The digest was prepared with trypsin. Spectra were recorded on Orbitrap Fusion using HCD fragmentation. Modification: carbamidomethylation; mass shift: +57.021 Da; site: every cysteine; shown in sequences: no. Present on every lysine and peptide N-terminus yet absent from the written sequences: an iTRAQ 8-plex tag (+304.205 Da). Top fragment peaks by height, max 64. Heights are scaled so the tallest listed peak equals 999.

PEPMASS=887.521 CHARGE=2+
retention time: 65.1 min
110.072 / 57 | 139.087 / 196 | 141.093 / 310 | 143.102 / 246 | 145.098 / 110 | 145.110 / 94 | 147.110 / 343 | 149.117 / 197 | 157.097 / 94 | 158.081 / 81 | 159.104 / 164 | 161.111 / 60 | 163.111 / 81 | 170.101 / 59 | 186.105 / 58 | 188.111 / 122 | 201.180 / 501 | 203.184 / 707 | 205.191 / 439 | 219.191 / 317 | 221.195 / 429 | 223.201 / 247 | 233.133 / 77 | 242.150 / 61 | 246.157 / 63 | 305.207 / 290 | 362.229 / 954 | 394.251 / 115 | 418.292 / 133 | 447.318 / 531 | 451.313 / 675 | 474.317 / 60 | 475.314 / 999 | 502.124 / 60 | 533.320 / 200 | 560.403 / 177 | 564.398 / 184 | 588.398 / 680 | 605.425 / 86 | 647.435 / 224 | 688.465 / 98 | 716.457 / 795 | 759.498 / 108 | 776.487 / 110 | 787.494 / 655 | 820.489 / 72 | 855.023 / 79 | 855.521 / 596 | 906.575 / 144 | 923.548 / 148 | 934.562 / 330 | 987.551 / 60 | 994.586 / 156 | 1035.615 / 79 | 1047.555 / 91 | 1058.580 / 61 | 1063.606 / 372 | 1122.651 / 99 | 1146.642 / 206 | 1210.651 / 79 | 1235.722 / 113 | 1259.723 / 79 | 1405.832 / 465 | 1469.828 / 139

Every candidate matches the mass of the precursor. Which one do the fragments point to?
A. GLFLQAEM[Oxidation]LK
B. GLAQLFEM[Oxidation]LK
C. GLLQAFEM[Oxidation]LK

GLLQAFEM[Oxidation]LK (C).

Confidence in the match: 0.99
Ion assignments: 242.150 int LQ, 362.229 b1, 447.318 a2, 451.313 y1, 475.314 b2, 560.403 a3, 564.398 y2, 588.398 b3, 647.435 y3-64, 688.465 a4, 716.457 b4, 759.498 a5, 787.494 b5, 855.521 parent-64^2, 923.548 y5-64, 934.562 b6, 987.551 y5, 994.586 y6-64, 1035.615 a7, 1058.580 y6, 1063.606 b7, 1146.642 b8-64, 1210.651 b8, 1235.722 y8-64, 1259.723 b9-64